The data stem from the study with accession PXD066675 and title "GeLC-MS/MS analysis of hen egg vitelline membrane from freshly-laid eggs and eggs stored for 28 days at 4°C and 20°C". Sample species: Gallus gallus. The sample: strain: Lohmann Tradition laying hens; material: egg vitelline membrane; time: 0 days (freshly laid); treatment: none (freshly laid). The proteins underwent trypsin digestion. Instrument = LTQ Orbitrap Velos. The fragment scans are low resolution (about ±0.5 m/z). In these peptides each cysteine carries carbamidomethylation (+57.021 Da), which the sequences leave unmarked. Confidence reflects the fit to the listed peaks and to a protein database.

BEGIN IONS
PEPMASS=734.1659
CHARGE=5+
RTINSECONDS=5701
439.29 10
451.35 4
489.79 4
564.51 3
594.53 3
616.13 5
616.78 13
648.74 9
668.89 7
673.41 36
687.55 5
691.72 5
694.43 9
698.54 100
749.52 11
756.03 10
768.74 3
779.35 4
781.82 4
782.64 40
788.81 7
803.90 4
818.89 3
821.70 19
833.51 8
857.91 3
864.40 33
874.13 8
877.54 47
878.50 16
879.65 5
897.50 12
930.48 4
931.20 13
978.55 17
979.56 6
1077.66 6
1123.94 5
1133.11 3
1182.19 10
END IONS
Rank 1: HSSLNAAHN(+0.98)TVTFAAGLHECGSVVQVTPDTLIYR (weak, 40%); else HSSLN(+0.98)AAHNTVTFAAGLHECGSVVQVTPDTLIYR (weak, 40%)
The doubt is over which residue is modified.
What each peak is (best match): y3 +IYR at 451.35; y4 +L at 564.51; y7 +PDT at 877.54; y7++ at 439.29; y8 +T at 978.55; y8++ at 489.79; y9 +V at 1077.66; b23++ at 1182.19; b24+++ +V at 821.70; b25+++ +Q at 864.40; b26+++ +V at 897.50; b27+++ +T at 931.20; y7 isotope at 878.50; y8 isotope at 979.56